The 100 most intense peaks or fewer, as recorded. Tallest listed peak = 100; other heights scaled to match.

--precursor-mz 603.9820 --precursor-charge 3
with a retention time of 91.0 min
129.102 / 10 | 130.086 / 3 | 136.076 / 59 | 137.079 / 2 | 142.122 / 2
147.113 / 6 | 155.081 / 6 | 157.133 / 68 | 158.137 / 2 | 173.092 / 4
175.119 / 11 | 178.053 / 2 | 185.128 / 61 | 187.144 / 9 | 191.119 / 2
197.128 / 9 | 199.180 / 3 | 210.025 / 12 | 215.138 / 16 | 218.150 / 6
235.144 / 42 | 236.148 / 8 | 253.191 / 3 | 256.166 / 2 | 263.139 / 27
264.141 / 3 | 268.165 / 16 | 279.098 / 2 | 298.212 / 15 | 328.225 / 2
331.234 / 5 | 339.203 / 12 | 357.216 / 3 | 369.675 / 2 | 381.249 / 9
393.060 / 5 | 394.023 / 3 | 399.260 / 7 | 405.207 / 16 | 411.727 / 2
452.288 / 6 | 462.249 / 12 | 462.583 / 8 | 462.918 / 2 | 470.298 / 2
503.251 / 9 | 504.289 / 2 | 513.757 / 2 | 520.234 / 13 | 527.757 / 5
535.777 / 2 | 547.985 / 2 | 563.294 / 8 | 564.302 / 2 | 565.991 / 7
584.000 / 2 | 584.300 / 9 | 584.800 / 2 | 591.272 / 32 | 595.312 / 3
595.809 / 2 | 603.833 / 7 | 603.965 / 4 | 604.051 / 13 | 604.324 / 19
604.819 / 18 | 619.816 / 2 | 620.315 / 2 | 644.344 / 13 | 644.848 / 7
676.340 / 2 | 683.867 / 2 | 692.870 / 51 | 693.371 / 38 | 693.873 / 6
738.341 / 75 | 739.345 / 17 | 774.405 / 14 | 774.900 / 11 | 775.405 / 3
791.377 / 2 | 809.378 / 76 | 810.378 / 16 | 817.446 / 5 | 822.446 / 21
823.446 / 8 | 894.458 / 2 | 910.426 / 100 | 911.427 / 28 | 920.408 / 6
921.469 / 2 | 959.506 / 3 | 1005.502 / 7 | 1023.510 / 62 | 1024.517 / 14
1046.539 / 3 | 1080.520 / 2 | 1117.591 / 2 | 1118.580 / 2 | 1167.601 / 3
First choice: VYYPGLASHPQHELAK, probability 99%
Formula: C84H124N22O23
Share of listed intensity explained: 32%
Cleavages seen: 9 of 15
Source protein: Probable cystathionine gamma-lyase (PA0400, Q9I6A0)
Position in protein: 286-301
Species: Pseudomonas aeruginosa
Measured neutral mass: 1808.924 Da
Ions assigned: 147.113 is y1 | 218.150 is y2 | 331.234 is y3 | 822.446 is y7 | 411.727 is y7++ | 959.506 is y8 | 1046.539 is y9 | 644.344 is y12++ | 692.870 is y13++ | 462.249 is y13+++ | 774.405 is y14++ | 263.139 is b2 | 129.102 is y1-H2O | 130.086 is y1-NH3 | 683.867 is y13-H2O++ | 235.144 is a2 | 268.165 is int(PGL) | 339.203 is int(PGLA) | 563.294 is int(PGLASH) | 676.340 is int(PQHELA) | 136.076 is imm Y | 137.079 is imm Y isotope | 236.148 is a2 isotope | 264.141 is b2 isotope | 462.583 is y13+++ isotope | 462.918 is y13+++ 2nd isotope | 564.302 is int(PGLASH) isotope | 644.848 is y12++ isotope | 693.371 is y13++ isotope | 693.873 is y13++ 2nd isotope | 774.900 is y14++ isotope | 775.405 is y14++ 2nd isotope | 823.446 is y7 isotope
Probable second peptide in the scan: AILTAFADTER (2+), giving 175.119 is y1 | 185.128 is b2 | 298.212 is b3 | 399.260 is b4 | 405.207 is y3 | 470.298 is b5 | 520.234 is y4 | 591.272 is y5 | 738.341 is y6 | 809.378 is y7 | 910.426 is y8 | 1023.510 is y9

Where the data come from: Organism(s): Pseudomonas aeruginosa PAO1. Recorded for this sample: strain: PAO1; material: cell lysate; medium: iron-starvation medium. Cleavage enzyme: trypsin. The mass spectrometer was Q Exactive.